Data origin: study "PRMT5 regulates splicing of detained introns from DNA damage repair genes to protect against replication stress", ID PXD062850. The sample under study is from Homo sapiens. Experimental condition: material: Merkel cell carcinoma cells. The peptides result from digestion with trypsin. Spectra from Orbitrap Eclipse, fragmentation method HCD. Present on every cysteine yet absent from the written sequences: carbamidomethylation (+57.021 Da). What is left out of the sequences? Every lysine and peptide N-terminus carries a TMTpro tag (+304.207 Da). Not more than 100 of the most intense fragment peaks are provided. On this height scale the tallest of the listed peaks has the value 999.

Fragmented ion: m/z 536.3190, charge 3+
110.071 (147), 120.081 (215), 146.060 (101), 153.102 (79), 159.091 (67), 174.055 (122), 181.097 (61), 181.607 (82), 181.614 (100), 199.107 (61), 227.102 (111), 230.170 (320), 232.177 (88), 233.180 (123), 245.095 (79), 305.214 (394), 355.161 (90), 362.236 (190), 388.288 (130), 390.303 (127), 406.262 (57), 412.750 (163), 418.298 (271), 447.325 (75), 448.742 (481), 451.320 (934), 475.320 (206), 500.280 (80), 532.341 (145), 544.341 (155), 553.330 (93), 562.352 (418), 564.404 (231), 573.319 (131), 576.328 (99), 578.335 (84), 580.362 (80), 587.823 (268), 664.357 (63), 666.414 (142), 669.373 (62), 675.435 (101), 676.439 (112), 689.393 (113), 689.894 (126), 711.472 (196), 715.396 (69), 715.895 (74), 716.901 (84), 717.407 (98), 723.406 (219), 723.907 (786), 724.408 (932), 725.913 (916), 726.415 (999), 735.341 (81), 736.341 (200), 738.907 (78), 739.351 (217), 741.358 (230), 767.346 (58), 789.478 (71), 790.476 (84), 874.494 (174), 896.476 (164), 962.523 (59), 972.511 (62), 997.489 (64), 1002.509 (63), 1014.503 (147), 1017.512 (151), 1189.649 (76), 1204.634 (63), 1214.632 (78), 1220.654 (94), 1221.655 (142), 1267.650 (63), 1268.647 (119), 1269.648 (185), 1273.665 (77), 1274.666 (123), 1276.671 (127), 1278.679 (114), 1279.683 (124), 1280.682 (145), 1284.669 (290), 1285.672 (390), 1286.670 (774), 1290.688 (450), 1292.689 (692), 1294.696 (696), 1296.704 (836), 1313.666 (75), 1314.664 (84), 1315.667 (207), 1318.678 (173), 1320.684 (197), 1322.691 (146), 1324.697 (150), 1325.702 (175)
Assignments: 451.32 (y1) | 564.40 (y2) | 711.47 (y3) | 962.52 (y6) | 1189.65 (y8) | 418.30 (b1) | 532.34 (b2) | 896.48 (b6) | 390.30 (a1) | 120.08 (imm(F)) | 305.21 (intact tag)
Assignment: LNLGGDFIK and a sodium ion in place of a proton (+21.982 Da), position not fixed by the fragments (about even, 40%)